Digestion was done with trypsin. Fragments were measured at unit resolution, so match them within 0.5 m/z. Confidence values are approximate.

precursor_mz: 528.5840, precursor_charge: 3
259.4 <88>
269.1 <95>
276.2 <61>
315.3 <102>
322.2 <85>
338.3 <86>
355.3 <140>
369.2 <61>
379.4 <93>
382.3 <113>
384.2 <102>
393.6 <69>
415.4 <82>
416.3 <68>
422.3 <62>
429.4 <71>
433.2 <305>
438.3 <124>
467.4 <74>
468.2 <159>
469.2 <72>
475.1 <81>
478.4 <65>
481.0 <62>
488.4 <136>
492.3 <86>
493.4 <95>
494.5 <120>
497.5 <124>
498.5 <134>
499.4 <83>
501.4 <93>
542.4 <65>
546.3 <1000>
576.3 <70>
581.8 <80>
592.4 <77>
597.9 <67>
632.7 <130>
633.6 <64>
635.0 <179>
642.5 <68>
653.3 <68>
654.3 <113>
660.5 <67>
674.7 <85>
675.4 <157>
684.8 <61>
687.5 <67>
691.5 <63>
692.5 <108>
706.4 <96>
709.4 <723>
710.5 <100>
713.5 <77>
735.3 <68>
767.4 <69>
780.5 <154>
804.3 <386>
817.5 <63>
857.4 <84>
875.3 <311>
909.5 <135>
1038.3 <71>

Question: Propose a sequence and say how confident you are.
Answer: TAC[Carbamidomethyl]NVEEAYINTAK (confidence 99%)

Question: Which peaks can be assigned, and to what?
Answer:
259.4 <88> ?
269.1 <95> ?
276.2 <61> ?
315.3 <102> ?
322.2 <85> ?
338.3 <86> ?
355.3 <140> y6++
369.2 <61> ?
379.4 <93> ?
382.3 <113> ?
384.2 <102> ?
393.6 <69> ?
415.4 <82> ?
416.3 <68> ?
422.3 <62> ?
429.4 <71> ?
433.2 <305> y4
438.3 <124> b8++
467.4 <74> ?
468.2 <159> ?
469.2 <72> ?
475.1 <81> ?
478.4 <65> ?
481.0 <62> ?
488.4 <136> ?
492.3 <86> ?
493.4 <95> ?
494.5 <120> ?
497.5 <124> ?
498.5 <134> ?
499.4 <83> ?
501.4 <93> ?
542.4 <65> ?
546.3 <1000> y5
576.3 <70> b10++
581.8 <80> ?
592.4 <77> ?
597.9 <67> ?
632.7 <130> ?
633.6 <64> ?
635.0 <179> ?
642.5 <68> ?
653.3 <68> ?
654.3 <113> ?
660.5 <67> ?
674.7 <85> ?
675.4 <157> b6
684.8 <61> ?
687.5 <67> ?
691.5 <63> ?
692.5 <108> ?
706.4 <96> y12++
709.4 <723> y6
710.5 <100> y6 isotope
713.5 <77> ?
735.3 <68> ?
767.4 <69> ?
780.5 <154> y7
804.3 <386> b7
817.5 <63> ?
857.4 <84> ?
875.3 <311> b8
909.5 <135> y8
1038.3 <71> b9

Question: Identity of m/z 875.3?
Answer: Peak at m/z 875.3, assigned b8: the first 8 residues (TACNVEEA), charge 1+.

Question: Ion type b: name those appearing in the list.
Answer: b6, b7, b8, b9 and b10.

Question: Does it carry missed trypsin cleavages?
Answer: Count: 0.

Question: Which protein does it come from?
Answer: Ras-related protein Rab-2B (Rab2b, P59279, Mus musculus), residues 152 to 165; number of other genes with the same peptide: 2.